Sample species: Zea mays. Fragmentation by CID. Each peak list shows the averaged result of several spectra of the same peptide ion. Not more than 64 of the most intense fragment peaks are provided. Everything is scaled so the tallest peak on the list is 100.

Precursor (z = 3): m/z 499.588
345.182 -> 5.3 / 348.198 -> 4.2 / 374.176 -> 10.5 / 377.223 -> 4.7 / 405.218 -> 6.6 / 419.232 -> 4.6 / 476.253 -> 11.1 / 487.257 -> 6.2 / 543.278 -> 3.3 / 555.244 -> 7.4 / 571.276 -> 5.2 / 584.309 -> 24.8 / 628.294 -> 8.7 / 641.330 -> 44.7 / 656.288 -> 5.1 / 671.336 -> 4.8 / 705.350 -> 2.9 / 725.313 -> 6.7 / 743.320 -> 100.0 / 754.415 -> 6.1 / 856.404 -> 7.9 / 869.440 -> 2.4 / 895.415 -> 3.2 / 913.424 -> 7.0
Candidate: STRPEGDLGPLHAF
Estimated confidence: 99%
Other contenders: none
Modified residues: none
Calculated mass: 1495.7419 Da
Explained intensity: 89%
Bond coverage: 9 of 13
Residues the ladder does not order: T2-R3, P4-E5, H12-F14
Identified fragments: b3 at 345.182, PLH internal at 348.198, y3 at 374.176, GPLH internal at 405.218, PLHA internal at 419.232, y4 at 487.257, a5 at 543.278, b5 at 571.276, y5 at 584.309, b6 at 628.294, y6 at 641.330, y13(2+) at 705.350, b7-H2O at 725.313, b7 at 743.320, y7 at 754.415, b8 at 856.404, y8 at 869.440, b9-H2O at 895.415, b9 at 913.424